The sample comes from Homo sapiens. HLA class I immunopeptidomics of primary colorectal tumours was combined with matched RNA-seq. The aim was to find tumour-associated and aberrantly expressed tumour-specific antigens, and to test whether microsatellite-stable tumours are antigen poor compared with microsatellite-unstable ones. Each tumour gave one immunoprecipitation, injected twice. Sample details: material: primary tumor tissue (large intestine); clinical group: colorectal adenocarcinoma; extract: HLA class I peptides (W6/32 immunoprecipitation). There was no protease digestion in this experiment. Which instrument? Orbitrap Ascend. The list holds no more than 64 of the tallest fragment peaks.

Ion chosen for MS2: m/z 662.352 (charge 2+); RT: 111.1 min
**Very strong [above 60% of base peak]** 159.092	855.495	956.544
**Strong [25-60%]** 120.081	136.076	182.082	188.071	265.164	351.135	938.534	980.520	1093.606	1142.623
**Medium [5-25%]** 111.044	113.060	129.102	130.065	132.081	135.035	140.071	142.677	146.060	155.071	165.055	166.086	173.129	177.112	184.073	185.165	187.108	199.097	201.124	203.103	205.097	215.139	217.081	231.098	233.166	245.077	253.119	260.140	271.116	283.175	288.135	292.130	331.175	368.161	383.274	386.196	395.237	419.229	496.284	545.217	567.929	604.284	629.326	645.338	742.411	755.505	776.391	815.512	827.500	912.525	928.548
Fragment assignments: 182.082 y1 | 368.161 y2 | 980.520 y7 | 1093.606 y8 | 231.098 b2 | 629.326 b5 | 742.411 b6 | 855.495 b7 | 956.544 b8 | 1142.623 b9 | 938.534 b8-H2O | 203.103 a2 | 827.500 a7 | 928.548 a8 | 215.139 int(IT) | 260.140 int(TW-CO) | 288.135 int(TW) | 136.076 Imm-Y | 159.092 Imm-W
Possible identities:
* TEIERLITWY	near certain
Modified residues: none
Formula: C62H94N14O18
Bond coverage: 7 of 9
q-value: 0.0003
Protein: Phosphatidylinositol 4-kinase alpha (PI4KA, P42356)
Order taken from the database: T1-E2, E4-R5